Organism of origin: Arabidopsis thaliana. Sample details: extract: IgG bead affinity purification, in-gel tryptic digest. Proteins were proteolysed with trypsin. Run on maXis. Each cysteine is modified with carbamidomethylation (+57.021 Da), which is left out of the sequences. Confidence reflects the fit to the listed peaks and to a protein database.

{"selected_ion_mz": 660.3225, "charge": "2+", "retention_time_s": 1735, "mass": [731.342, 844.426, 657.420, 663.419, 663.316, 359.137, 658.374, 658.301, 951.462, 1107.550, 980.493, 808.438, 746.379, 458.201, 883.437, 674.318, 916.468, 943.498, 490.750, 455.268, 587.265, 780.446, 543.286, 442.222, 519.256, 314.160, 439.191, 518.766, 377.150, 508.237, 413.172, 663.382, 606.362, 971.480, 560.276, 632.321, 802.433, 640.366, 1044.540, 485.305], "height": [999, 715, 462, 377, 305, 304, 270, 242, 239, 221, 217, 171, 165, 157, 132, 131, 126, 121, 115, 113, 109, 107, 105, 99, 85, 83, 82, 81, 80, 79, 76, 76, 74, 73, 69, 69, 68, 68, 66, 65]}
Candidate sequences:
1) GSMTVLGNAANER	confident
Molecular formula: C52H90N18O20S; Calculated mass: 1318.6299 Da; Precursor error: +0.4 ppm; Explained intensity: 37%; Bond coverage: 6 of 12; Neutral mass: 1318.630 Da; Order not fixed by the main ion series: G1-M3, A9-R13
Fragment matches: {"y5": 560.276, "y6": 674.318, "y7": 731.342, "y8": 844.426, "y9": 943.498, "y10": 1044.540, "b4": 377.150, "b4-H2O": 359.137, "b5-H2O": 458.201}